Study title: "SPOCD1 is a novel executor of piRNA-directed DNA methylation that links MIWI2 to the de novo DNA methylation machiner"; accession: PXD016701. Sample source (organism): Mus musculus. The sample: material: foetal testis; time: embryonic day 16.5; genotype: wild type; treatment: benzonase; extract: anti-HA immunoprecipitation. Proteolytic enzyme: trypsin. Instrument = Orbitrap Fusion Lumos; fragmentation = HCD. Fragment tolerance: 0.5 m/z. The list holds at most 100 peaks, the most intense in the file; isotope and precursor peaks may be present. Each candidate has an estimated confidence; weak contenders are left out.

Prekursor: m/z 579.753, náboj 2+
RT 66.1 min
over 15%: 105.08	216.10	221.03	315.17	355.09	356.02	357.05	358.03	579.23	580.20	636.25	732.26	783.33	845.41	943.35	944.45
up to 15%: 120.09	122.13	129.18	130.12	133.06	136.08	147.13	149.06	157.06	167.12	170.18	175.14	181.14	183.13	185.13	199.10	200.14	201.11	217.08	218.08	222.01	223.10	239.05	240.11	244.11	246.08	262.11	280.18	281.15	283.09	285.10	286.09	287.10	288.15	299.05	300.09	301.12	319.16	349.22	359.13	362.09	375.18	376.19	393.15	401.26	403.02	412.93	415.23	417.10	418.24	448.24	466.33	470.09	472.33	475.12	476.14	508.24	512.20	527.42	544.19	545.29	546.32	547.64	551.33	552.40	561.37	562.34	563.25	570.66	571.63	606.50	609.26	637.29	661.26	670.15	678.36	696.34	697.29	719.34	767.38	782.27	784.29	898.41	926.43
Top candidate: SQC[Carbamidomethyl]FQDAFR [99%]
Modified residues: carbamidomethylation on C3
Elemental formula: C49H71N15O16S
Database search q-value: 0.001
Protein match: TPR and ankyrin repeat-containing protein 1 (Trank1, Q8BV79)
Taxon: Mus musculus
Order not shown by the fragments: S1-Q2, A7-F8
Fragment assignments: immonium F = 120.09 | y1-H2O+ = 157.06 | y1+ = 175.14 | b2-NH3+ = 199.10 | b2+ = 216.10 | y3-H2O+ = 375.18 | y3-NH3+ or b3+ = 376.19 | y3+ = 393.15 | y7++ = 472.33 | y4+ = 508.24 | prec-H2O++ = 570.66 | y5+ = 636.25 | y5+ isotope = 637.29 | y6+ = 783.33 | y6+ isotope = 784.29 | y7+ = 943.35 | y7+ isotope = 944.45